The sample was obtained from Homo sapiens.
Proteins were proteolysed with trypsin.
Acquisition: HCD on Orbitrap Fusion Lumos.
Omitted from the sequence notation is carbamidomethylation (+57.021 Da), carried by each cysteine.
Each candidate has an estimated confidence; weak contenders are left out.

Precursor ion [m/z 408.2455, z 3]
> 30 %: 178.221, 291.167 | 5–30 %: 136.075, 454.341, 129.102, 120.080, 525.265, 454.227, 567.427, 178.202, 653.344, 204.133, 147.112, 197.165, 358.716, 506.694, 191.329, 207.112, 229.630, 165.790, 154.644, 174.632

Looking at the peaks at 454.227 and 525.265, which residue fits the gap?
A difference of 71.038 is observed; it matches alanine (A), residue mass 71.037.

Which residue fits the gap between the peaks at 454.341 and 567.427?
The residue matching the gap of 113.086 is leucine or isoleucine (L/I), residue mass 113.084.

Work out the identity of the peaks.
147.112	y1 +K
204.133	y2 +G
291.167	y3 +S
454.227	y4 +Y
525.265	y5 +A
454.341	b4
567.427	b5 +L
129.102	y1-H2O
136.075	immonium Y

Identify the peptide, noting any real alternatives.
- KIVLLMAYSGK 0.99

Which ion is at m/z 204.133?
m/z: 204.133 | Ion: y2 | Description: the last 2 residues (GK), charge 1+

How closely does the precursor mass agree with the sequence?
The mass error is -0.7 ppm, as the calculated m/z is 408.2458.